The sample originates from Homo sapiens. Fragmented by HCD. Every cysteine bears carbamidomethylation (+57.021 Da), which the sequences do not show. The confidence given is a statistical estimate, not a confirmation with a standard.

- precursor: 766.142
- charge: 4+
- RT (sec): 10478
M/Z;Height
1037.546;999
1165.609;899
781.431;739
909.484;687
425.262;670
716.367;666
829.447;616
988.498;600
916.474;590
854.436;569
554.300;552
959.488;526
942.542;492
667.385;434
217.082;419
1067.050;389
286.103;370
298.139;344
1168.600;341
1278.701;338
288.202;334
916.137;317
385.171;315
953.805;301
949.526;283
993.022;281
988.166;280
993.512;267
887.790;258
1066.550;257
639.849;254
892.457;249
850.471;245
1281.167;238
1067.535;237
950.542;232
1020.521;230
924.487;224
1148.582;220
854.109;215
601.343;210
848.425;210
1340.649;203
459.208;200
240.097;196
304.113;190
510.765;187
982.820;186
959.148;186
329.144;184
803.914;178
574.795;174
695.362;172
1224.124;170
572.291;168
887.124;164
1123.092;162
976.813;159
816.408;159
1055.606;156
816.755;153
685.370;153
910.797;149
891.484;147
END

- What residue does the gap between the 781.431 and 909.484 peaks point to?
  The step is 128.053; glutamine (Q) has residue mass 128.059 and matches it.

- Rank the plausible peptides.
  VSESVNNSIFHQIAEQLQQQNLEHLR
Probability: 0.99

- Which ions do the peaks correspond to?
  int SE = 217.082, int SES-H2O = 286.103, y2 = 288.202, b3-H2O = 298.139, int SES = 304.113, int AEQ = 329.144, b4-H2O = 385.171, y3 = 425.262, y8-NH3++ = 510.765, y4 = 554.300, y9-NH3++ = 574.795, y10++ = 639.849, y5 = 667.385, y11-NH3++ = 695.362, y6 = 781.431, y13++ = 803.914, y21+++ = 854.109, y21+++ isotope = 854.436, y22+++ = 887.124, y7-H2O = 891.484, y7-NH3 = 892.457, y7 = 909.484, y23+++ = 916.137, y23+++ isotope = 916.474, y15++ = 924.487, y24+++ = 959.148, y24+++ isotope = 959.488, y25+++ = 988.166, y25+++ isotope = 988.498, y16++ = 993.022, y8-NH3 = 1020.521, y8 = 1037.546, y17++ = 1066.550, y17++ isotope = 1067.050, y18++ = 1123.092, y9-NH3 = 1148.582, y9 = 1165.609, y10 = 1278.701

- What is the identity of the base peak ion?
  The ion y8 accounts for m/z 1037.546: the last 8 residues (QQNLEHLR), charge 1+.

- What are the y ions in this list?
  y2, y3, y4, y5, y6, y7, y8, y9, y10, y13, y15, y16, y17, y18, y21, y22, y23, y24 and y25.